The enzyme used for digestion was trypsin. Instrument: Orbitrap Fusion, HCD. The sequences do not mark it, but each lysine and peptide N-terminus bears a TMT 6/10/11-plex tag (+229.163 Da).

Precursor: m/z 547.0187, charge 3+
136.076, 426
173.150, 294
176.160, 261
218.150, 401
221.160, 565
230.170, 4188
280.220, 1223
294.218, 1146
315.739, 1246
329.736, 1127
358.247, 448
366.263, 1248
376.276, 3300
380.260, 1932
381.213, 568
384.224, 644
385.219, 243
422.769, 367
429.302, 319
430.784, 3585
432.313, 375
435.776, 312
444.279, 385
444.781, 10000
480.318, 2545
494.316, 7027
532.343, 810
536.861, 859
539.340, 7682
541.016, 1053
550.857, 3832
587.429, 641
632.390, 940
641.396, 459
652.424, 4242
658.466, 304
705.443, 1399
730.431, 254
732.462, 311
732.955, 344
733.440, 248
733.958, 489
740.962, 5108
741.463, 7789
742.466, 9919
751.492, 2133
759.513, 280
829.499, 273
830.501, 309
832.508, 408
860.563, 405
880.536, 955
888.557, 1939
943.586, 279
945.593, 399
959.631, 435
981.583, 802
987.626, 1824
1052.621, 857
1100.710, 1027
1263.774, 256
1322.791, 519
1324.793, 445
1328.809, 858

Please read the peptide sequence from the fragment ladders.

The neutral mass of the precursor (m/z 547.0187, 3+) is 1638.034 Da.

Take water plus a proton (19.018) as the start and read the y series from the C-terminus:
y1 376.276: +357.258 = K(+229.16)
y2 539.340: +163.064 = Y
y3 652.424: +113.084 = L/I
y4 751.492: +99.068 = V
y5 880.536: +129.044 = E
y6 981.583: +101.047 = T
y7 1052.621: +71.038 = A
Final y -> MH+: 586.42 = K(+229.16) with the terminal +229.16

b-ion ladder, read starting at the N-terminus, from a single proton (1.007):
b1 587.429: +586.422 = K(+229.16) with the terminal +229.16
b2 658.466: +71.037 = A
b3 759.513: +101.047 = T
b4 888.557: +129.044 = E
b5 987.626: +99.069 = V
b6 1100.710: +113.084 = L/I
b7 1263.774: +163.064 = Y
Whole peptide (MH+, less water) minus the last b ion: 357.26 = K(+229.16)

The peptide KATEVIYK is the match, with a theoretical mass of 1638.032 Da. The mass differences alone cannot distinguish L from I.

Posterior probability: 99%
Peak identities:
  376.276 y1
  539.340 y2
  652.424 y3
  751.492 y4
  880.536 y5
  981.583 y6
  1052.621 y7
  587.429 b1
  294.218 b1^2+
  658.466 b2
  329.736 b2^2+
  759.513 b3
  380.260 b3^2+
  888.557 b4
  444.781 b4^2+
  987.626 b5
  494.316 b5^2+
  1100.710 b6
  550.857 b6^2+
  1263.774 b7
  632.390 b7^2+
  435.776 b4-H2O^2+
  860.563 a4
  959.631 a5
  541.016 precursor-H2O^3+
  136.076 immonium Y
  230.170 tag ion